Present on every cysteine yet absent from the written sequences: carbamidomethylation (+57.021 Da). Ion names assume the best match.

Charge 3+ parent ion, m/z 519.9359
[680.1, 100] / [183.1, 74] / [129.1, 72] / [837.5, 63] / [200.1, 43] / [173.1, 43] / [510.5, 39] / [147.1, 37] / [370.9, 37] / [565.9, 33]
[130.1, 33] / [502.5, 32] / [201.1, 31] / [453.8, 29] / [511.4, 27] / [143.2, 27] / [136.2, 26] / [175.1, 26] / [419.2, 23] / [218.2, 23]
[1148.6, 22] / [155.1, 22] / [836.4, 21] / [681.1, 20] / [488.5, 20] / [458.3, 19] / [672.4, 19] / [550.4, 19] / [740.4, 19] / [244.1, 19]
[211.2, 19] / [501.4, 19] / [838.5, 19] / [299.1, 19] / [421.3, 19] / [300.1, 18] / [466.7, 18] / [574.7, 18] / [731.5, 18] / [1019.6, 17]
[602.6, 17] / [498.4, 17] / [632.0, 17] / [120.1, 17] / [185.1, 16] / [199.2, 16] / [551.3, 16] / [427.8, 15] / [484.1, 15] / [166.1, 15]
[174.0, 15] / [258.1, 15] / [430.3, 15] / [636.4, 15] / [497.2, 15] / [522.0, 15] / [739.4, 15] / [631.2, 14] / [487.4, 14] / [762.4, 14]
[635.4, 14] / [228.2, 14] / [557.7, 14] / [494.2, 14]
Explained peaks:
m/z 147.1: y(1) +K
m/z 218.2: y(2) +A
m/z 731.5: y(7)
m/z 1019.6: y(9) +CK
m/z 510.5: y(9) 2+
m/z 1148.6: y(10) +E
m/z 574.7: y(10) 2+
m/z 631.2: y(11) 2+ +I
m/z 680.1: y(12) 2+ +P
m/z 453.8: y(12) 3+
m/z 200.1: b(2) +AQ
m/z 129.1: y(1)-H2O
m/z 565.9: y(10)-H2O 2+
m/z 183.1: b(2)-NH3
m/z 421.3: y(8)-H2O 2+ or y(11) 3+
m/z 430.3: y(4) or y(8) 2+
Peptide: AQPIECKDGEIVAK (secure)
Modifications: only the fixed ones | Molecular formula: C66H112N18O23S | Cleavages seen: 7 of 13 | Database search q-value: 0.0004 | Protein match: 15-oxoprostaglandin 13-reductase (A0A913WW40) | Position in protein: 30-43

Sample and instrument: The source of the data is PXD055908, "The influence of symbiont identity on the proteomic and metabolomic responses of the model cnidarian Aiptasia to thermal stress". The sample analysed here came from Exaiptasia diaphana. Sample details: material: host tissue fraction (symbionts removed). Enzymatic digestion was performed using trypsin. Acquired on Orbitrap Fusion Lumos with HCD. Fragment masses are of low resolution, good to about 0.5 m/z.